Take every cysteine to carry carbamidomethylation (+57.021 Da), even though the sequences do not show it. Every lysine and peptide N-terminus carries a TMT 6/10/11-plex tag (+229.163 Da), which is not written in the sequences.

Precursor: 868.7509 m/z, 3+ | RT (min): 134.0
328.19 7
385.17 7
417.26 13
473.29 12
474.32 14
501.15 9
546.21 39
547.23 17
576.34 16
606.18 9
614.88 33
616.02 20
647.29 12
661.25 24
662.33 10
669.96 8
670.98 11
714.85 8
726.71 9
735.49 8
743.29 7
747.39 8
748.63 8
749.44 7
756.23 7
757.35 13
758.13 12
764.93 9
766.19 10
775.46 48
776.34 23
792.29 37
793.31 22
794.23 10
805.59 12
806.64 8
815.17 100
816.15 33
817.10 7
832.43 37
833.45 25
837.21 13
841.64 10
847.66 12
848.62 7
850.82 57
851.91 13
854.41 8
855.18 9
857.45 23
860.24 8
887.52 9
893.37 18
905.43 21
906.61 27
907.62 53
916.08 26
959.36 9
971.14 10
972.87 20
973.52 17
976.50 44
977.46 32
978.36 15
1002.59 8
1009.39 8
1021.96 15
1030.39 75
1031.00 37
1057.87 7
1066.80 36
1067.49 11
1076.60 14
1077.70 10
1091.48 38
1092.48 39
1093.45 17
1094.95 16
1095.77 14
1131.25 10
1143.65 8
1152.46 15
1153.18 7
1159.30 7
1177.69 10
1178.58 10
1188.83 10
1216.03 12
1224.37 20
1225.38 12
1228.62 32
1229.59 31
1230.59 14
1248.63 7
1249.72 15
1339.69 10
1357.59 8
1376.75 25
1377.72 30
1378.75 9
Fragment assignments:
y3 417.26
y4 546.21
y5 661.25
y6 792.29
y7 905.43
y8 976.50
y9 1091.48
y10 1228.62
y10++ 614.88
y13++ 764.93
y20++ 1152.46
b3 576.34
b4 647.29
b5 775.46
b6 832.43
b8 1076.60
b9 1177.69
b10 1248.63
b11 1376.75
b13++ 815.17
b14++ 850.82
b17++ 1030.39
b20++ 1216.03
a5 747.39
b12++ or b5-H2O 757.35
y4 iso1 547.23
y5 iso1 662.33
b5 iso1 776.34
y6 iso1 793.31
b6 iso1 833.45
y8 iso1 977.46
b8 iso1 1077.70
b9 iso1 1178.58
y10 iso1 1229.59
Peptide matches:
#1 AFQAQGPFTAQHDALMDENQR | confident
Modifications: only the fixed ones
Molecular formula: C109[13C]4H171N32[15N]O36S
Calculated monoisotopic mass: 2603.2390 Da
Share of listed intensity explained: 50%
Bonds covered: 17 of 20
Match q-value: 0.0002
Species: Rattus norvegicus
Precursor neutral mass: 2603.231 Da
Order not fixed by the main ion series: F2-Q3, P7-F8, N19-Q20

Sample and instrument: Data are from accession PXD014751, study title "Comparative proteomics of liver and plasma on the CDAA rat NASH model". The sample was sourced from Rattus norvegicus. Conditions of this sample: strain: Han Wistar (RjHan:WI); time: 12 weeks on diet; diet: CDAA and CSAA animals mixed in one TMT plex. Protein cleavage by trypsin. Mass spectrometer: Orbitrap Fusion Lumos. Fragmentation method: CID. Fragment tolerance: 0.5 m/z.